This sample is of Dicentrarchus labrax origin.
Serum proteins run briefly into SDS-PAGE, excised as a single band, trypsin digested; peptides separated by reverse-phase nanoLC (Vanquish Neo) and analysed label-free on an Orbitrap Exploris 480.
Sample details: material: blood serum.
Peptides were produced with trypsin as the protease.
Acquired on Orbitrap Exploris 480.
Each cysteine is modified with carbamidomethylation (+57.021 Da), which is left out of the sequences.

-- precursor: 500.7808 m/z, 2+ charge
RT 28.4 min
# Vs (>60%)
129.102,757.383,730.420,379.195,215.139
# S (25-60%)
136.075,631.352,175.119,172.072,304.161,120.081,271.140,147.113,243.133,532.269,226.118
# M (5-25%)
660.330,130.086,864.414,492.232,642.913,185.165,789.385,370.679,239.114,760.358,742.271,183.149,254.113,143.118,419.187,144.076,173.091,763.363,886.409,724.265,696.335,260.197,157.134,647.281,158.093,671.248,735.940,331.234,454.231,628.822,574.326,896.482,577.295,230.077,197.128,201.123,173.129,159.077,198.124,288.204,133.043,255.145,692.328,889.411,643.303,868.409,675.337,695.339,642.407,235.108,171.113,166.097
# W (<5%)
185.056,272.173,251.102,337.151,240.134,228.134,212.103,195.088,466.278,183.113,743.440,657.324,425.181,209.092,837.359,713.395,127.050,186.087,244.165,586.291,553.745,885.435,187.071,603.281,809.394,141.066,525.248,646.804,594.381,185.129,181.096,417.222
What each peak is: y1 (175.119), y2 (288.204), y5 (574.326), y6 (631.352), y7 (730.420), b2 (172.072), b3 (271.140), y1-NH3 (158.093), y7-NH3 (713.395), b3-NH3 (254.113), b8-NH3 (696.335), a2 (144.076)
Possible sequences: {"NGVVGTANLR": "near certain, 99%"}
Modified residues: none; Precursor error: +0.9 ppm; Share of listed intensity explained: 22%; Bond coverage: 6 of 9; From protein: Apolipoprotein Ba (apoba, A0A8C4DSJ0); Precursor neutral mass: 999.547 Da; Residues the ladder does not order: N1-G2, T6-N8
Probable second peptide in the scan: HTADMDALK/2 at m/z 501.24, with y1 (147.113), b2 (239.114), y2 (260.197), y3 (331.234), b4 (425.181), b6 (671.248), y6 (692.328), y7 (763.363), y8 (864.414)